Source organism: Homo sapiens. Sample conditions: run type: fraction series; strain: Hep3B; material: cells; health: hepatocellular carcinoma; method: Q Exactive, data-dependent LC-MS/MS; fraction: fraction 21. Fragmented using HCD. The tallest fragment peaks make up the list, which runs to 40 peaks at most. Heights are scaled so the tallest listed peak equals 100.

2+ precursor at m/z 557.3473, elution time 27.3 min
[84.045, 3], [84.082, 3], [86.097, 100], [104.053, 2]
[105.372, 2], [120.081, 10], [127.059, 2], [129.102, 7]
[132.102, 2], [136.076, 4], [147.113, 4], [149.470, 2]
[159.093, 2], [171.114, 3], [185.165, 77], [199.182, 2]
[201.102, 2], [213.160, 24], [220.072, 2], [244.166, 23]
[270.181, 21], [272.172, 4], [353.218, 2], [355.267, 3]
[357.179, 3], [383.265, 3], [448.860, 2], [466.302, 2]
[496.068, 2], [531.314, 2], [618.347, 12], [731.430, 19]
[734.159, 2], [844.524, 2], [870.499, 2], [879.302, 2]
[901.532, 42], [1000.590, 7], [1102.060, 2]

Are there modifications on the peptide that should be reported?
No modifications to list.

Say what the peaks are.
y1+	147.113
y2+	244.166
y5+	531.314
y6+	618.347
y7+	731.430
y9+	901.532
b2+	213.160
b3+	270.181
b4+	383.265
y1-H2O+	129.102
a2+	185.165
int(GL)	171.114
K-NH3 immonium	84.082
L/I immonium	86.097

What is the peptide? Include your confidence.
1. LVGLLSSSLPK (prob. 99%)

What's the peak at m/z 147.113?
At m/z 147.113: y1+, corresponding to the last residue (K), charge 1+.

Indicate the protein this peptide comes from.
DENN domain-containing protein 2B (DENND2B, P78524), residues 948 to 958.

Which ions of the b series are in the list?
b2, b3 and b4.

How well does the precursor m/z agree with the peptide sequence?
The calculated m/z comes out at 557.3475, for an error of -0.4 ppm.